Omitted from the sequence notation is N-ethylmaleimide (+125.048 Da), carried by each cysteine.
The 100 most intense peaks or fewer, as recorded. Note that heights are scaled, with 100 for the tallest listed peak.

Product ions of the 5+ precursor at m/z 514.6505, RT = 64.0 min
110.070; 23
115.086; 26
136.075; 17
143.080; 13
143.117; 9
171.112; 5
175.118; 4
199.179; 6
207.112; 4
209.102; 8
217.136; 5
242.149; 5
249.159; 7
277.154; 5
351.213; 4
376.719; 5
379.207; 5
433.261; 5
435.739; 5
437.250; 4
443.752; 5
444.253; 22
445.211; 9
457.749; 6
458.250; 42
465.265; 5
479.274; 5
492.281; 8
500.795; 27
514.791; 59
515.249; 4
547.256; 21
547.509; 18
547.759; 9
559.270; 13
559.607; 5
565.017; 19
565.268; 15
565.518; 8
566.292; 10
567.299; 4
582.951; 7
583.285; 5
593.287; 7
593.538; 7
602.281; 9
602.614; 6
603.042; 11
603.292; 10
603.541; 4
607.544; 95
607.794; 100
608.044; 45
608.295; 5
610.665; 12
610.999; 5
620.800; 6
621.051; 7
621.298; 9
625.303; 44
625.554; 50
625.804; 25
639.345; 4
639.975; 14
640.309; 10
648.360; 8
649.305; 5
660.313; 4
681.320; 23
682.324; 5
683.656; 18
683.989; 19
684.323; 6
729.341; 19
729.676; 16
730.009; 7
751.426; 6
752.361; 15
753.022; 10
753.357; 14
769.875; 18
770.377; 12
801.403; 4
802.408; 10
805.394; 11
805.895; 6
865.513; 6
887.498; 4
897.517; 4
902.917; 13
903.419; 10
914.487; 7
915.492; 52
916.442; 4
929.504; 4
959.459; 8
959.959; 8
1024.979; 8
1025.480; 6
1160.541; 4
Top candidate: AAGLAHMISTMRPDIDHADEYVR
P(correct): 0.99
Lower-ranked matches: none
Mods: none
Elemental formula: C109H173N33O35S2
Calculated mass: 2568.2213 Da
Bond coverage: 13 of 22
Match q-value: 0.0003
Peak labels: 110.070 H immonium, 115.086 a2, 136.075 Y immonium, 143.080 b2, 175.118 y1, 242.149 int(AGL), 379.207 int(GLAH), 437.250 y3, 445.211 y7++, 559.270 y9++, 566.292 y4, 567.299 y4 M+1, 602.281 y15+++, 602.614 y15+++ M+1, 639.975 y16+++, 640.309 y16+++ M+1, 681.320 y5, 682.324 y5 M+1, 683.656 y17+++, 683.989 y17+++ M+1, 684.323 y17+++ M+2, 729.341 y18+++, 729.676 y18+++ M+1, 730.009 y18+++ M+2, 752.361 y6, 753.022 y19+++, 753.357 y19+++ M+1, 902.917 y15++, 903.419 y15++ M+1, 959.459 y16++, 959.959 y16++ M+1, 1024.979 y17++, 1025.480 y17++ M+1

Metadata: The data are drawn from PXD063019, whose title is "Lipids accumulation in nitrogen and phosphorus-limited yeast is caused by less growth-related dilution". Species in the dataset: Yarrowia lipolytica and Rhodotorula toruloides. Sample details: strain: IFO0880; material: cells; method: label-free data-dependent acquisition, Orbitrap Fusion Lumos. Protein digestion was performed with trypsin. Fragmentation method: HCD.